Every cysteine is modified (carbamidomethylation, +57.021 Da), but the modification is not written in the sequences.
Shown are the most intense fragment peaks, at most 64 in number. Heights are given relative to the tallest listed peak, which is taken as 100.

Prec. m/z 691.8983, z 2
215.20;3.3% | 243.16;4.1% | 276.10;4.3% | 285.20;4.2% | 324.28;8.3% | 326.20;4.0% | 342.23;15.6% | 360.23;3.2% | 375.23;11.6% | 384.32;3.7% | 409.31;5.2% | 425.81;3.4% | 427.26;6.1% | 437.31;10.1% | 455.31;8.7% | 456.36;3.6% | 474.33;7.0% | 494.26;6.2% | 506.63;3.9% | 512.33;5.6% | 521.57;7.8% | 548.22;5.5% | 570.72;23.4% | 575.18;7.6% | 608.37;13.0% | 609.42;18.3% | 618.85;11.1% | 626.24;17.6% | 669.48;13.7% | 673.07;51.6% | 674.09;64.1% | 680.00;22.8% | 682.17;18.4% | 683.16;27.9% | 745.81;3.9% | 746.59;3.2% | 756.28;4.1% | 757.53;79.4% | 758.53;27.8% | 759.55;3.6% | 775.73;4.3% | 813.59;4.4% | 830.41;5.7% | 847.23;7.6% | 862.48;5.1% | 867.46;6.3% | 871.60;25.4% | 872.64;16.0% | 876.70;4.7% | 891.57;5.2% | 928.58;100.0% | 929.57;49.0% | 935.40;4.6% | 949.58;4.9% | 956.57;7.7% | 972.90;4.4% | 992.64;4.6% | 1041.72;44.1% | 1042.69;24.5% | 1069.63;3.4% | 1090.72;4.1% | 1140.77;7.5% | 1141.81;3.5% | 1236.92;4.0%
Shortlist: {"ELVLGNPSVVVEK": "very high, 99%"}
Mods: none | Explained intensity: 61% | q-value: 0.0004
Assignments: [(928.58, "y9"), (757.53, "y7"), (929.57, "y9 13C"), (1041.72, "y10"), (683.16, "parent-H2O²⁺"), (758.53, "y7 13C"), (871.60, "y8"), (1042.69, "y10 13C"), (609.42, "b6-NH3"), (626.24, "b6"), (872.64, "y8 13C"), (342.23, "b3"), (608.37, "b6-H2O"), (375.23, "y3"), (437.31, "b4-H2O"), (455.31, "b4"), (324.28, "b3-H2O"), (1140.77, "y11"), (474.33, "y4"), (494.26, "b5-H2O"), (512.33, "b5"), (891.57, "b9-H2O"), (276.10, "y2"), (243.16, "b2"), (1090.72, "b11-NH3"), (1141.81, "y11 13C"), (215.20, "a2")]

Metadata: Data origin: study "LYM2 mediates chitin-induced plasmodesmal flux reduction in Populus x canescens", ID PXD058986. Origin (species): Populus tremula x Populus alba. The study asks whether poplar LYM2 paralogs and PcLYM2-2 splice variants are made as proteins and bind chitin. Leaf protein extracts of soil-grown grey poplar were enriched on chitin magnetic beads, and the pull-downs were separated by SDS-PAGE, digested in-gel and analysed by LC-MS/MS; there is no control group. Sample details: strain: INRA 717-1B4; material: leaf; extract: chitin bead affinity pull-down, SDS-PAGE gel slice in-gel tryptic digest. Peptides were generated by digestion with trypsin. Tandem mass spectra were obtained on LTQ Orbitrap Velos. Fragments were measured at unit resolution, so match them within 0.5 m/z.